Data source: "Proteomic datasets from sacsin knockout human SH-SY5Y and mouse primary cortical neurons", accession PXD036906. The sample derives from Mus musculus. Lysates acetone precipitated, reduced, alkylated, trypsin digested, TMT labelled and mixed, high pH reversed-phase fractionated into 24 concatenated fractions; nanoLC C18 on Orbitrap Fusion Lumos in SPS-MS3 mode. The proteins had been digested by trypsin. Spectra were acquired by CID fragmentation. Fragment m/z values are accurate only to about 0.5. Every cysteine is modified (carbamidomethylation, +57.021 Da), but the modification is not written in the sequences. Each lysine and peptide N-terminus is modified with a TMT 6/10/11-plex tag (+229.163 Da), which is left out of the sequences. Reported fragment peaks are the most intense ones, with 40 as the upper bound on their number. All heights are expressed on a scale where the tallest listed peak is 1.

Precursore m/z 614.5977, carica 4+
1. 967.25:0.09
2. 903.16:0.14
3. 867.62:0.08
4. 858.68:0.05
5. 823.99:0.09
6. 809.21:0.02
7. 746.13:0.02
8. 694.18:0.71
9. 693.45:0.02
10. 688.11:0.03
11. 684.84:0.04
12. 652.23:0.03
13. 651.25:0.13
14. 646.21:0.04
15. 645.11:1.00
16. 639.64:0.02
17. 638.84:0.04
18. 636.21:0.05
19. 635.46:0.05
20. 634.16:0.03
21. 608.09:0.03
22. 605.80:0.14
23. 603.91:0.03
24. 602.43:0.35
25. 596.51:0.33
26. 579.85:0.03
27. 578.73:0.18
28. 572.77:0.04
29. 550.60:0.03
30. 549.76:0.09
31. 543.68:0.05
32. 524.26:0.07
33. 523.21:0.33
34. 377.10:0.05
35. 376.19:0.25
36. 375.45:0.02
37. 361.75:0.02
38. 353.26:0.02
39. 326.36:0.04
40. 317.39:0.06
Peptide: DRDRDVIFLSSLSAQFK
Certainty: almost certain, 99%
Lower-ranked matches: none
Elemental formula: C104[13C]8H181N27[15N]2O32
Explained intensity: 78%
Bonds covered: 6 of 16
Residues whose order the peaks leave open: D1-F8, L9-L12
Marked peaks: [(361.75, "y4^2+"), (376.19, "y1"), (377.10, "y1 isotope"), (523.21, "y2"), (524.26, "y2 isotope"), (549.76, "b12^3+"), (578.73, "b13^3+"), (602.43, "b14^3+"), (605.80, "y9^2+"), (645.11, "b15^3+"), (651.25, "y3"), (652.23, "y3 isotope"), (694.18, "b16^3+"), (823.99, "b12^2+"), (867.62, "b13^2+"), (903.16, "b14^2+"), (967.25, "b15^2+")]